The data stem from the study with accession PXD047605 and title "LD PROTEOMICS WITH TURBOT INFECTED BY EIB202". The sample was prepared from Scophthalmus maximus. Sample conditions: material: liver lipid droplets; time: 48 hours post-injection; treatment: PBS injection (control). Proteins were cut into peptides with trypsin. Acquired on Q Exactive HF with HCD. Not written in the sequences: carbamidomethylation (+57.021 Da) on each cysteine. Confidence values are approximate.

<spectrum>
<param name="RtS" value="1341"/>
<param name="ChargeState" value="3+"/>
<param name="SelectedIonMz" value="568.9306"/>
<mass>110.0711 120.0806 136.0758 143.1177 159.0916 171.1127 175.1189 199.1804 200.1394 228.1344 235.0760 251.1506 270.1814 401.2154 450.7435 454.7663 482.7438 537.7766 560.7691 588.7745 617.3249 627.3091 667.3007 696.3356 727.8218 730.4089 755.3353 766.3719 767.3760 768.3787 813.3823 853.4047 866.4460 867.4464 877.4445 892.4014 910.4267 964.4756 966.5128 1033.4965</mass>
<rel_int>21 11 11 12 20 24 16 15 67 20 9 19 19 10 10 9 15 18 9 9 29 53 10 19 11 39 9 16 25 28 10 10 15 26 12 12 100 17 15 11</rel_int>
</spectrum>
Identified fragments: 175.1189 y1 +R; 401.2154 y3 +PE; 627.3091 y5 +PE; 813.3823 y6 +W; 588.7745 y9^2+ +PEH; 727.8218 y11^2+ +YD; 251.1506 b2 +LH; 755.3353 b6; 892.4014 b7 +H; 110.0711 H immonium; 136.0758 Y immonium; 159.0916 W immonium
Proposed peptide: LHYDPEHWPEPER, 99%
Theoretical neutral mass: 1703.7692 Da
Matched intensity: 25%
Cleavages seen: 7 of 12
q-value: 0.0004
Measured neutral mass: 1703.770 Da
Specificity: one end was not made by the enzyme